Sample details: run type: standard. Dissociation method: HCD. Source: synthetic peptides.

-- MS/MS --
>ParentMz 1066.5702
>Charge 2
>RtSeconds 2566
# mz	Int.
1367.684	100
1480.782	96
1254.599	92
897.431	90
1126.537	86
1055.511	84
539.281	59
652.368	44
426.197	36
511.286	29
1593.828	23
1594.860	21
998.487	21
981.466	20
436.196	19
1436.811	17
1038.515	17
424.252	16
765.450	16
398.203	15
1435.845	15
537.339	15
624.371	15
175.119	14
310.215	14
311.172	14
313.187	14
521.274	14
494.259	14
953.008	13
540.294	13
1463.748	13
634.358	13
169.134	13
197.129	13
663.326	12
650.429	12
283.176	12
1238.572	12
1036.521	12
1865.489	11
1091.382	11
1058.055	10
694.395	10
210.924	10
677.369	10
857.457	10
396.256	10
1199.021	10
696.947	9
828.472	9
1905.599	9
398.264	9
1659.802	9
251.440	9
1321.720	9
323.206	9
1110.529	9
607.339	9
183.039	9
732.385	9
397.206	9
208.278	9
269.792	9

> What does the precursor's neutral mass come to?
Computed: 2131.126 Da. Method: (m/z − 1.00728) × 2.

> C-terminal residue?
R = arginine.

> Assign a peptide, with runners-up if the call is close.
- IDGGPVILLQAGTPHNLTC(+57.02)R - confident, 99%

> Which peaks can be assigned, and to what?
- 169.13: internal PV-CO
- 175.12: y1
- 197.13: internal PV
- 310.22: internal PVI
- 311.17: internal GGPV
- 313.19: internal LQA
- 436.20: y3
- 511.29: a6
- 521.27: b6-H2O
- 539.28: b6
- 624.37: a7
- 634.36: b7-H2O
- 652.37: b7
- 663.33: y5
- 732.39: y13-NH3++
- 765.45: b8
- 897.43: y7
- 981.47: y8-NH3
- 998.49: y8
- 1055.51: y9
- 1058.06: prec-NH3++
- 1126.54: y10
- 1254.60: y11
- 1367.68: y12
- 1463.75: y13-NH3
- 1480.78: y13
- 1593.83: y14

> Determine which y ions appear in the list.
y1, y3, y5, y7, y8, y9, y10, y11, y12, y13 and y14.

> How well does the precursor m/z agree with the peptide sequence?
The error is +2.4 ppm relative to the theoretical m/z of 1066.5677.